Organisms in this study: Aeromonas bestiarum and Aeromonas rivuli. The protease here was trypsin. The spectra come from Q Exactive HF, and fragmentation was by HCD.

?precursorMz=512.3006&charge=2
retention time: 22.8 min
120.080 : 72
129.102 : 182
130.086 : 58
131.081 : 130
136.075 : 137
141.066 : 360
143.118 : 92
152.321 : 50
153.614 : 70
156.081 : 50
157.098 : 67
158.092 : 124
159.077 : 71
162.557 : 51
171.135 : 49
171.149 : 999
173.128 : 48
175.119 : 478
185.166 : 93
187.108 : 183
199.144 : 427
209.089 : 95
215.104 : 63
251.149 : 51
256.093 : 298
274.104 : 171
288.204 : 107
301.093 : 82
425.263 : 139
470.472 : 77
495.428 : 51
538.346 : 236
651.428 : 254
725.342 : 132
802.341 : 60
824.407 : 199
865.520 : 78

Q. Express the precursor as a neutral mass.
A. 1022.587 Da, which is the difference m/z − 1.00728 multiplied by 2.

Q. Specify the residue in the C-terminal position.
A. R, that is, arginine.

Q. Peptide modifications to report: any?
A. No, nothing to report.

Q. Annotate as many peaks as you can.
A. 175.119 is y1; 288.204 is y2; 425.263 is y3; 538.346 is y4; 651.428 is y5; 865.520 is y7; 159.077 is b2; 274.104 is b3; 158.092 is y1-NH3; 141.066 is b2-H2O; 256.093 is b3-H2O; 131.081 is a2; 187.108 is internal DV-CO; 215.104 is internal DV; 251.149 is internal LH

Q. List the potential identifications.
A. GTDVILHLR - 99%

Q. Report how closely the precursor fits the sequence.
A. The computed m/z is 512.3009; the error is therefore -0.6 ppm.